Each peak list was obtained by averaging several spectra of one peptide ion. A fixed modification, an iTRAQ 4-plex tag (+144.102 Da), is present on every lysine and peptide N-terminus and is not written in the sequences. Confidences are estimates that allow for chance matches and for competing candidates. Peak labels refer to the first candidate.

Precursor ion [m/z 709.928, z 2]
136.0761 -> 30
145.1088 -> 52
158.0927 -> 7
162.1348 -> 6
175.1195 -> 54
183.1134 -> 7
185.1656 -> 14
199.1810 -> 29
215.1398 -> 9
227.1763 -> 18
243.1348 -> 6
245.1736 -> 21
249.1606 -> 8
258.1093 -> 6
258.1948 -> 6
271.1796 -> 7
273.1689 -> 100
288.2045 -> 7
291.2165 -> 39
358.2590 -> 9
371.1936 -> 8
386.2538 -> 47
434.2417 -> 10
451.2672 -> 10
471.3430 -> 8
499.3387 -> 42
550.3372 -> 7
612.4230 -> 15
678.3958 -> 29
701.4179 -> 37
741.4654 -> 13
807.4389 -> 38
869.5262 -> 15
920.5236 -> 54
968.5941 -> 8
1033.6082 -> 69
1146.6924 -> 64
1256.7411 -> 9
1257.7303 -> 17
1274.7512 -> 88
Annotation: Imm-Y at 136.0761; cleaved tag at 145.1088; y1-NH3 at 158.0927; y1 at 175.1195; int. IL-CO at 199.1810; int. LE-CO at 215.1398; int. IL at 227.1763; int. LE at 243.1348; a1 at 245.1736; int. EQ at 258.1093; y2-NH3 at 271.1796; b1 at 273.1689; y2 at 288.2045; a2 at 358.2590; int. LEQ at 371.1936; b2 at 386.2538; y3-NH3 at 434.2417; y3 at 451.2672; a3 at 471.3430; b3 at 499.3387; y4 at 550.3372; b4 at 612.4230; y5 at 678.3958; parent-NH3(2+) at 701.4179; b5 at 741.4654; y6 at 807.4389; b6 at 869.5262; y7 at 920.5236; b7 at 968.5941; y8 at 1033.6082; y9 at 1146.6924
Interpretation: QILLEQVYIR
P(correct): 99%
PTMs: only the fixed ones
Share of listed intensity explained: 81%
Backbone bonds with an ion: 9 of 9
Order taken from the database: none

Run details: The sample originates from Plasmodium falciparum. Fragmentation was done with HCD.